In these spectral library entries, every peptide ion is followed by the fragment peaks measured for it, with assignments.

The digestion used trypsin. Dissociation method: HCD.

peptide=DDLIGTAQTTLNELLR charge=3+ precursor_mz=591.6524
129.10(20)
133.05(10)
136.08(36)
159.09(13)
171.11(13)
175.12(57) <y1+>
183.15(14)
185.06(18)
187.11(14)
201.12(20)
203.07(18) <a2+>
211.15(23)
212.10(60)
217.08(13)
228.13(14)
231.06(30) <b2+>
242.15(17)
245.13(16)
276.66(13)
286.15(14)
299.06(16)
311.17(56)
324.23(26)
324.76(15)
344.14(55) <b3+>
344.19(14)
355.07(19)
376.12(19)
408.23(15)
476.03(18)
505.73(19)
517.29(78)
519.30(21)
521.31(25)
530.33(20) <y4+>
634.39(40)
644.37(27) <y5+>
664.26(19)
664.36(100)
757.46(36) <y6+>
764.42(21)
858.50(38) <y7+>
878.45(24)
959.55(37) <y8+>
P(correct): 99%

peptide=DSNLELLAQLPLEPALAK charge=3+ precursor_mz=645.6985
136.08(46)
147.11(22) <y1+>
169.10(12)
169.13(17)
173.13(10)
175.12(14)
177.10(21)
183.15(21)
185.17(18)
187.14(21)
197.13(19)
199.18(11)
200.10(17)
201.12(16) <y2-NH3+>
205.10(11)
211.14(18)
215.14(17)
228.13(10)
233.09(13)
243.13(23)
248.16(11)
278.11(29)
282.18(24) <internal PAL>
296.20(19)
300.16(15)
313.19(15) <internal LAQ>
317.11(11) <b3+>
340.19(23) <internal PLE>
353.22(16) <internal PALA>
379.23(13)
419.76(32) <y8++>
429.23(11)
430.19(12) <b4+>
499.33(64) <y5+>
508.28(16)
542.23(11)
559.24(15) <b5+>
560.25(19)
595.32(15)
615.27(11)
618.35(12)
621.36(14) <internal PLEPAL>
628.36(13) <y6+>
655.30(11) <b6-NH3+>
659.32(14)
672.32(20) <b6+>
709.36(14)
720.38(14)
731.39(10)
741.44(13)
743.34(14)
785.41(13) <b7+>
786.40(10)
806.37(11)
823.40(45)
838.51(100) <y8+>
839.52(36)
856.44(10) <b8+>
857.44(26)
926.57(11)
936.49(32)
961.49(25)
1049.57(22)
1057.57(11)
P(correct): 99%